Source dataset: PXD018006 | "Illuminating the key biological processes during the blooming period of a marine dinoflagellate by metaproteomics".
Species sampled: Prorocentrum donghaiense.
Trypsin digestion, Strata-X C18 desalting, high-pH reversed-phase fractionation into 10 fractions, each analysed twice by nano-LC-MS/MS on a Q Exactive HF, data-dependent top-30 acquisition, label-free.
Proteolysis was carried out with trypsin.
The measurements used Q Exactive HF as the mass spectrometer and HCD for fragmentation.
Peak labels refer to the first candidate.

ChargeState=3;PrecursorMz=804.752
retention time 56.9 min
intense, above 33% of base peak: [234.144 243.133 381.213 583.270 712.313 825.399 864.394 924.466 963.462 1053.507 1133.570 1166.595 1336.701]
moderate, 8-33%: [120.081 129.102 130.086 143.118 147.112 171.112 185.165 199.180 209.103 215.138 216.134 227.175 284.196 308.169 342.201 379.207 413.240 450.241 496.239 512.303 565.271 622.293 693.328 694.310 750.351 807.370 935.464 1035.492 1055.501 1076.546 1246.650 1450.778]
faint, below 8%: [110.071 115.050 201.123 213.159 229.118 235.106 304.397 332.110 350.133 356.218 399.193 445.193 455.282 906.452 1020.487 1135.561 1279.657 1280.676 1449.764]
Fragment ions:
147.112	y(1)
234.144	y(2)
381.213	y(3)
496.239	y(4)
583.270	y(5)
712.313	y(6)
825.399	y(7)
924.466	y(8)
1053.507	y(9)
1166.595	y(10)
1336.701	y(12)
209.103	b(2)
308.169	b(3)
379.207	b(4)
450.241	b(5)
565.271	b(6)
622.293	b(7)
693.328	b(8)
750.351	b(9)
807.370	b(10)
864.394	b(11)
963.462	b(12)
1076.546	b(13)
1133.570	b(14)
1246.650	b(15)
129.102	y(1)-H2O
130.086	y(1)-NH3
216.134	y(2)-H2O
906.452	y(8)-H2O
1035.492	y(9)-H2O
935.464	a(12)
115.050	GG internal
143.118	VA-CO internal
171.112	VA internal
185.165	VI-CO internal
199.180	LL-CO internal
201.123	EV-CO internal
213.159	VI internal
215.138	LE-CO internal
227.175	LL internal
229.118	EV internal
235.106	FS internal
243.133	LE internal
284.196	IGL internal
332.110	ESD internal
342.201	LEV internal
350.133	SDF internal
356.218	LLE internal
413.240	GLLE internal
445.193	IESD internal
455.282	LLEV internal
110.071	imm H
120.081	imm F
Assignment: AHVAADGAGGGVIGLLEVIESDFSK
ID confidence: 99%
Theoretical neutral mass: 2411.2333 Da; Intensity explained: 94%; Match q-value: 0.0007; Source protein: Uncharacterized protein (PCOR1329_LOCUS75503, A0ABN9XCR2); Residues: 43-67